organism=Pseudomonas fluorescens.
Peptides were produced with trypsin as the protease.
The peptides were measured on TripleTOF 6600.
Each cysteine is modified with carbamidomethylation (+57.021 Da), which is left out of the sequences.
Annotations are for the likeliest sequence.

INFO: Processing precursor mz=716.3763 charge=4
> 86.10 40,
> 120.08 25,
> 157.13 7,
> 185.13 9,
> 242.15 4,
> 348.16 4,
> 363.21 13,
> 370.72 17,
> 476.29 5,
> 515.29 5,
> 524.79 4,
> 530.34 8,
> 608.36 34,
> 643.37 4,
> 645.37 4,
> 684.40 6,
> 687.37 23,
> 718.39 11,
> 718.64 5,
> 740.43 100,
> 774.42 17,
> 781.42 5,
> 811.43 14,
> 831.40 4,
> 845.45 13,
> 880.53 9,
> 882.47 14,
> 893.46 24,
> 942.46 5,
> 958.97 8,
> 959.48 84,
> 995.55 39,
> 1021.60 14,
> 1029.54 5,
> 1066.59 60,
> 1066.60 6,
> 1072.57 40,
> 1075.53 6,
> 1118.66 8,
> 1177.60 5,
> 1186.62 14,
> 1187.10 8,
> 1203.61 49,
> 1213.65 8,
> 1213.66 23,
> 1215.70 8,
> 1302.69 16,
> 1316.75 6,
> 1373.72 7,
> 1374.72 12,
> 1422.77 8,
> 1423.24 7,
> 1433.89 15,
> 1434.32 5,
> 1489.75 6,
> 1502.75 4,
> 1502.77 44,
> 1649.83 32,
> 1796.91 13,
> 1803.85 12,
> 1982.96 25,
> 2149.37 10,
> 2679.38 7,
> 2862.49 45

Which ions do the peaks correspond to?
y5 at 530.34; y6 at 645.37; y7 at 774.42; y8 at 845.45; y9 at 959.48; y10 at 1072.57; y11 at 1203.61; y12 at 1302.69; y13 at 1373.72; y13^2 at 687.37; y14 at 1502.75; y15 at 1649.83; y16 at 1796.91; y18 at 1982.96; y24^3 at 893.46; b2 at 185.13; b6 at 684.40; b8 at 880.53; b9 at 995.55; b10 at 1066.59; b11 at 1213.66; b13 at 1489.75; y9-NH3 at 942.46; b10-H2O^2 at 524.79; a2 at 157.13; prec at 2862.49; immonium L/I at 86.10; immonium F at 120.08; y13 isotope at 1374.72

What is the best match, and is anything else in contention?
LATLREPVDAFFEAVMINAEDAGVRK [99%]